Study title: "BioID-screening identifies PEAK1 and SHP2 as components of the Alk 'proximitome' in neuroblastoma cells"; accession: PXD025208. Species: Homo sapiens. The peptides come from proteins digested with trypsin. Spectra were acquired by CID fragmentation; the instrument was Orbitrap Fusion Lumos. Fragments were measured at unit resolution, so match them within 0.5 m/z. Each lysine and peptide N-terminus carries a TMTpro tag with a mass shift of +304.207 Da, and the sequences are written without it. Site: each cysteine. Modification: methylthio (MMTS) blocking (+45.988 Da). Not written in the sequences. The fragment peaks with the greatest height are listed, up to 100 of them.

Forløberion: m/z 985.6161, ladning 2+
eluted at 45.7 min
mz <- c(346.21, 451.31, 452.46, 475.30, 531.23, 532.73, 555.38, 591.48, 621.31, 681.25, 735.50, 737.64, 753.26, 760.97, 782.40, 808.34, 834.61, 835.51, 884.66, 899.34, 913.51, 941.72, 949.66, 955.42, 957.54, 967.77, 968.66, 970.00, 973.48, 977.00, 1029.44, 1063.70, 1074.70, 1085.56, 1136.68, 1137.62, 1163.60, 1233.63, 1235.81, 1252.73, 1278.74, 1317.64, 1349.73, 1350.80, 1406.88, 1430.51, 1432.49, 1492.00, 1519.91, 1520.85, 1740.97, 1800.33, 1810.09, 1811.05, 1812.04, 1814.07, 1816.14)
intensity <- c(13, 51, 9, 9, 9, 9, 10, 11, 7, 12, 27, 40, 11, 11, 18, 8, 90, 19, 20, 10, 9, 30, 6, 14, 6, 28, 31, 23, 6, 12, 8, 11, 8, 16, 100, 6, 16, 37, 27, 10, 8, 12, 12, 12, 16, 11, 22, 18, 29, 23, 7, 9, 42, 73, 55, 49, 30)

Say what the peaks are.
451.31,y1+ +K
621.31,y3+ +GL
735.50,y4+ +N
834.61,y5+ +V
949.66,y6+ +D
475.30,y6++
1063.70,y7+ +N
1233.63,y9+ +AV
737.64,b1+ +K
1136.68,b5+
1235.81,b6+ +V
1349.73,b7+ +N
1406.88,b8+ +G
1519.91,b9+ +L
452.46,y1+ iso1
835.51,y5+ iso1
1137.62,b5+ iso1
1350.80,b7+ iso1
1520.85,b9+ iso1

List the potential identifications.
1. KAVNDVNGLK, 99%

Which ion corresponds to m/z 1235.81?
The peak at m/z 1235.81 is b6+: the first 6 residues (KAVNDV), charge 1+.

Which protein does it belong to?
Probable rRNA-processing protein EBP2 (EBNA1BP2, Q99848), residues 45 to 54.

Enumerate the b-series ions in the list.
b1, b5, b6, b7, b8 and b9.

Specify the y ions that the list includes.
y1, y3, y4, y5, y6, y7 and y9.